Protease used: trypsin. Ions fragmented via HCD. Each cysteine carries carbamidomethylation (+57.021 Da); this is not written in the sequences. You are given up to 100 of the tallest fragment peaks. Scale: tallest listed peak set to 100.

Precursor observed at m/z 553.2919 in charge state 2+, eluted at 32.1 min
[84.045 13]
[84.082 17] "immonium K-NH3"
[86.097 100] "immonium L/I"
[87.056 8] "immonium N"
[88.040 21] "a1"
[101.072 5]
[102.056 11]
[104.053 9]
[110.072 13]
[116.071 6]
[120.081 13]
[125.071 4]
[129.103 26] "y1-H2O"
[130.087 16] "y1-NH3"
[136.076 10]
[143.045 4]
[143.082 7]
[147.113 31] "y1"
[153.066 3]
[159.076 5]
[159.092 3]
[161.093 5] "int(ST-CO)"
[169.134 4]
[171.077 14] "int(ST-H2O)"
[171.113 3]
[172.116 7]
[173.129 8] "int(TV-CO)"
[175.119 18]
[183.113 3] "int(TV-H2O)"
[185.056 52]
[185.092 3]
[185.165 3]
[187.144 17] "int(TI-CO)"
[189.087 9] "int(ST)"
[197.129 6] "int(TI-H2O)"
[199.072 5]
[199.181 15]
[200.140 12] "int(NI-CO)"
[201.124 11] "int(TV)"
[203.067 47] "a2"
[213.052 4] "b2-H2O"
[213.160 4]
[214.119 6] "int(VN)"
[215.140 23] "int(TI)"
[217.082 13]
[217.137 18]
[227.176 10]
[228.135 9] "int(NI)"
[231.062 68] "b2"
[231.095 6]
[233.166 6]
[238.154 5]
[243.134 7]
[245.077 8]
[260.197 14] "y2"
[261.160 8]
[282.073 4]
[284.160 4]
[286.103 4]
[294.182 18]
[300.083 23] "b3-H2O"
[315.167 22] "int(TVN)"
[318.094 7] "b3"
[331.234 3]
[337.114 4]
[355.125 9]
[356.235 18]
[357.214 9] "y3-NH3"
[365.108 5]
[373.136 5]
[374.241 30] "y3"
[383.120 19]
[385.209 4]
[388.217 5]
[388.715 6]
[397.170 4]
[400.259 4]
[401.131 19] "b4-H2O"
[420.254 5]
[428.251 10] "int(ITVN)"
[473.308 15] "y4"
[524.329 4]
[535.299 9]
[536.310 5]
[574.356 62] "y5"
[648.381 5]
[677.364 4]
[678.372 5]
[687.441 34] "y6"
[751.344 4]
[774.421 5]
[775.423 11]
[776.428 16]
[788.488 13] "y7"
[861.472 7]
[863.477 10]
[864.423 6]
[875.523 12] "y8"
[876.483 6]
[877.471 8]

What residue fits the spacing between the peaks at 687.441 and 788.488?
A residue mass of 101.048, that of threonine (T), matches the observed gap of 101.047.

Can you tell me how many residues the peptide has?
10 residues in total.

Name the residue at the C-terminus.
Lysine, K.

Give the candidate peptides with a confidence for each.
- DDSTITVNIK | secure

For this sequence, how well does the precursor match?
Calc. m/z 553.2904, error +2.7 ppm.